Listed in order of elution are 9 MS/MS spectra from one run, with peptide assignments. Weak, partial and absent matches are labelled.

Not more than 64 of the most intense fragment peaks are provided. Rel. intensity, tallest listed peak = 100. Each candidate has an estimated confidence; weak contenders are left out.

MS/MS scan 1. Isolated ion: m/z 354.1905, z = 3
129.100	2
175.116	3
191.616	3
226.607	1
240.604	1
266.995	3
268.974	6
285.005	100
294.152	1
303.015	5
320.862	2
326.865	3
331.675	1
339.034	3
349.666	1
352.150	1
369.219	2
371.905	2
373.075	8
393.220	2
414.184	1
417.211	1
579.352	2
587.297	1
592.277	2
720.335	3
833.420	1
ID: AGVIQEC[+57.0215]KR - probable
Calculated mass: 1059.5495 Da; Error: +0.1 ppm; Matched intensity: 7%; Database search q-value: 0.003; Precursor neutral mass: 1059.550 Da
Ions assigned:
175.116: y1
417.211: y6^2
592.277: y4
720.335: y5
833.420: y6

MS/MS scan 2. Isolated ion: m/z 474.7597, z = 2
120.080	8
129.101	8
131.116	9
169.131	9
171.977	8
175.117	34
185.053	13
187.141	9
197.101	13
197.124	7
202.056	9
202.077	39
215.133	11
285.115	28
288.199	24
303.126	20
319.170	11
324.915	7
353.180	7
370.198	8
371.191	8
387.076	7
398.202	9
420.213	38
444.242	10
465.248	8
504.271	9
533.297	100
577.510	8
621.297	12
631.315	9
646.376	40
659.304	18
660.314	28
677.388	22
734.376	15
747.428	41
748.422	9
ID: SNTIITGSR - secure
Calculated mass: 947.5036 Da; Error: +1.3 ppm; Matched intensity: 55%; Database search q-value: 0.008; Precursor neutral mass: 947.505 Da
Ions assigned:
175.117: y1
185.053: b2-17
202.077: b2
285.115: b3-18
303.126: b3
319.170: y3
398.202: b4-18
420.213: y4
533.297: y5
646.376: y6
747.428: y7

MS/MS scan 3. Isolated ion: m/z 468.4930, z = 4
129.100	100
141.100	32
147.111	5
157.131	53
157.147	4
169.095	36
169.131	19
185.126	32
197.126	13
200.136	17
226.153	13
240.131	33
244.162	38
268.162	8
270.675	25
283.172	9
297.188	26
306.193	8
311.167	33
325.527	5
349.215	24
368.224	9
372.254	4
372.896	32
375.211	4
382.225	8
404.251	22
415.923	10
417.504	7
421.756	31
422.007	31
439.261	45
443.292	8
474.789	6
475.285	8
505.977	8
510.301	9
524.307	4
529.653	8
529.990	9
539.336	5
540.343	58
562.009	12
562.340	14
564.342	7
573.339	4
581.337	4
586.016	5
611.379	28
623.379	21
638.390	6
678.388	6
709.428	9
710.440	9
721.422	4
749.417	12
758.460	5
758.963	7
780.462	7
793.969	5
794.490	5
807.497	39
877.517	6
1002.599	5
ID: unassigned
Precursor neutral mass: 1869.943 Da

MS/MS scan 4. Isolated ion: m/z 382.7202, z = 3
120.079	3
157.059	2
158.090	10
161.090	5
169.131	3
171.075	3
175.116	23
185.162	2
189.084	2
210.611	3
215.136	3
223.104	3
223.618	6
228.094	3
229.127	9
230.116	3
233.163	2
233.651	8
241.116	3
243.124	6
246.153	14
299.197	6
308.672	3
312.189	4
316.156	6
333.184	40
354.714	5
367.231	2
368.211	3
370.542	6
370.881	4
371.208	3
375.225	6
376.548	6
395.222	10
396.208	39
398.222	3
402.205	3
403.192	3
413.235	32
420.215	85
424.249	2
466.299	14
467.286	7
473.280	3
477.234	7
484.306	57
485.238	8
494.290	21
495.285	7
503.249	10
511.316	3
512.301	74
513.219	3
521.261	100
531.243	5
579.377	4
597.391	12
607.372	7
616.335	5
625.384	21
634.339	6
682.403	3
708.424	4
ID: unidentified
Precursor neutral mass: 1145.139 Da

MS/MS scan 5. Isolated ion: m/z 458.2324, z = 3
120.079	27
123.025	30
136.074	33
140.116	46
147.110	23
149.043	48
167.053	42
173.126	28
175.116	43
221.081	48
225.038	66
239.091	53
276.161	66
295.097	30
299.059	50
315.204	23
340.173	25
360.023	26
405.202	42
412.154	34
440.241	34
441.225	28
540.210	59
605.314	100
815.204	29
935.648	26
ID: none found
Precursor neutral mass: 1371.675 Da

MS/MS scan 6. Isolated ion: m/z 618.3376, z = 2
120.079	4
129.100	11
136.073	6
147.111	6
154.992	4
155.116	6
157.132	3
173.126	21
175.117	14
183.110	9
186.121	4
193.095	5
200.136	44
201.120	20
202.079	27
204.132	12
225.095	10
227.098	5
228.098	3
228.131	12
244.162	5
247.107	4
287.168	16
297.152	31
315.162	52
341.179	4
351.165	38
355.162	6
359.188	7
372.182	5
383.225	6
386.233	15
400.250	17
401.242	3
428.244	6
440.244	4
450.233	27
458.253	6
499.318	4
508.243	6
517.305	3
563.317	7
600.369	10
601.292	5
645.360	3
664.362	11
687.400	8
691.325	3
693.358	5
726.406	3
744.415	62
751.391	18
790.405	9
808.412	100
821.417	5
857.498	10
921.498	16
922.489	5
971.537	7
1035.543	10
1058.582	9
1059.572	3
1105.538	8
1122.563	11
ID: not identified
Precursor neutral mass: 1234.661 Da

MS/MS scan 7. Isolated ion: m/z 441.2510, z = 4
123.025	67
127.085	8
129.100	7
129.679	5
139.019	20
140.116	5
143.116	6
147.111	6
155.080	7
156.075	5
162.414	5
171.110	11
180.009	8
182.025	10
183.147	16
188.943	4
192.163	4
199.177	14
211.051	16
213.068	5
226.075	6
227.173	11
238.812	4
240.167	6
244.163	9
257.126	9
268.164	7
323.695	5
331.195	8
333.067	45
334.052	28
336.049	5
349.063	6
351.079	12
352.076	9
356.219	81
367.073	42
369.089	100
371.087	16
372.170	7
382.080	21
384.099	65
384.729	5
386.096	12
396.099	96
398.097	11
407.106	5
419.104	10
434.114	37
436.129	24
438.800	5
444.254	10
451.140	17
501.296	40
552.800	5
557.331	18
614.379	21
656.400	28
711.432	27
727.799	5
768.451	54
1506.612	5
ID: no reliable match
Precursor neutral mass: 1760.975 Da

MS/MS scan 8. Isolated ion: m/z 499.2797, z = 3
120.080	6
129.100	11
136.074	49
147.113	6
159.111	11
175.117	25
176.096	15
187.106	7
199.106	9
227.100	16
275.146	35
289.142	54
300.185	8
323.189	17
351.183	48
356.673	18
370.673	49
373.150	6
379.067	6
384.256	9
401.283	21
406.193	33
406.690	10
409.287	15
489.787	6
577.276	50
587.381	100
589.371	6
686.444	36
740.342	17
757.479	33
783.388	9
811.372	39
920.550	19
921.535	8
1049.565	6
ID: none found
Precursor neutral mass: 1494.817 Da

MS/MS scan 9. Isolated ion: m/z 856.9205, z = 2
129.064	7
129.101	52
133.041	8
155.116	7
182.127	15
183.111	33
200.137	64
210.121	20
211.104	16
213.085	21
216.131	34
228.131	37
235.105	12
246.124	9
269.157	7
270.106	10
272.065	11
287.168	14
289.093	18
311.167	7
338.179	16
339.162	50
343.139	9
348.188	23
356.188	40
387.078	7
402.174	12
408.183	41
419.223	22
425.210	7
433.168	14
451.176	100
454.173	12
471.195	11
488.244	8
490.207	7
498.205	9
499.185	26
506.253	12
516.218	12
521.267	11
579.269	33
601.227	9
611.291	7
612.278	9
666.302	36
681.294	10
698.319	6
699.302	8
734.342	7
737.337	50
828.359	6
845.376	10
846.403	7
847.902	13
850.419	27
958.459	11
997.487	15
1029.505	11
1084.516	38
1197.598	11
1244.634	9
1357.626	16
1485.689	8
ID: no reliable match
Precursor neutral mass: 1711.826 Da

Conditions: The study identifies Nicotiana benthamiana proteins that bind RNA fragments or signal sequences involved in selective small-RNA accumulation. RNA baits were used to trap interacting proteins, which were then identified by LC-MS/MS. Sample details: organism: Nicotiana benthamiana. Protease for the digest: trypsin. Fragmentation was carried out by HCD, with Orbitrap Exploris 480 as the instrument.